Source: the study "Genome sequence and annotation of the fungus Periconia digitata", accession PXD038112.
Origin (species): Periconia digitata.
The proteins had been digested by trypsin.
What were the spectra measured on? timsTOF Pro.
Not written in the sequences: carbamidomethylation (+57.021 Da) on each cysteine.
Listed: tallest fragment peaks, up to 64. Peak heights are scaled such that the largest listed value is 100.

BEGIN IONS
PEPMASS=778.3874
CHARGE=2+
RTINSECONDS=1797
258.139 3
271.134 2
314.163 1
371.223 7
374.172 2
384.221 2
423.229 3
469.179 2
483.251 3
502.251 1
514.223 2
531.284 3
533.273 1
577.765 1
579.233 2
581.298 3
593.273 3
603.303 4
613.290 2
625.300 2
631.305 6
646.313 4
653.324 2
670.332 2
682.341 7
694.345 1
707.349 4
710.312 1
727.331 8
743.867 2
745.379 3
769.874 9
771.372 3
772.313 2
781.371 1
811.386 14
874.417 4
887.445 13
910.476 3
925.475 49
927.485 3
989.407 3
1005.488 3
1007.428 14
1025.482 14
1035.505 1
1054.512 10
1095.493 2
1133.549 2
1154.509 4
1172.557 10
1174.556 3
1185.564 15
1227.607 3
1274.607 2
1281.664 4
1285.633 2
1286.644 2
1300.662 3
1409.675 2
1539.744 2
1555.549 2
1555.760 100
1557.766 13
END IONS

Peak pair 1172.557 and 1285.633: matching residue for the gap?
A difference of 113.076 is observed; it matches leucine or isoleucine (L/I), residue mass 113.084.

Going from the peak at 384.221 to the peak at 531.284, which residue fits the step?
Taking the difference yields 147.063, in agreement with phenylalanine (F), residue mass 147.068.

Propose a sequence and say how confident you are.
- AAQIFDVETGTPVAH - very strong

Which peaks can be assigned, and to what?
- y4, 423.229
- y6, 581.298
- y7, 682.341
- y8, 811.386
- y10, 1025.482
- y11, 1172.557
- y12, 1285.633
- y13++, 707.349
- b3, 271.134
- b4, 384.221
- b5, 531.284
- b6, 646.313
- b7, 745.379
- b8, 874.417
- b11, 1133.549
- y11-H2O++, 577.765
- precursor-NH3++, 769.874
- precursor, 1555.760
- y12 iso1, 1286.644

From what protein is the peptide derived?
Transcriptional repressor Tup1 N-terminal domain-containing protein (PDIGIT_LOCUS6484, A0A9W4UEJ3), residues 311 to 325.

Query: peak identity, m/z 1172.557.
At m/z 1172.557 the ion is y11, which denotes the last 11 residues (FDVETGTPVAH), charge 1+.

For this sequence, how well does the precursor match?
Referenced to the computed m/z of 778.3912, the error is -4.9 ppm.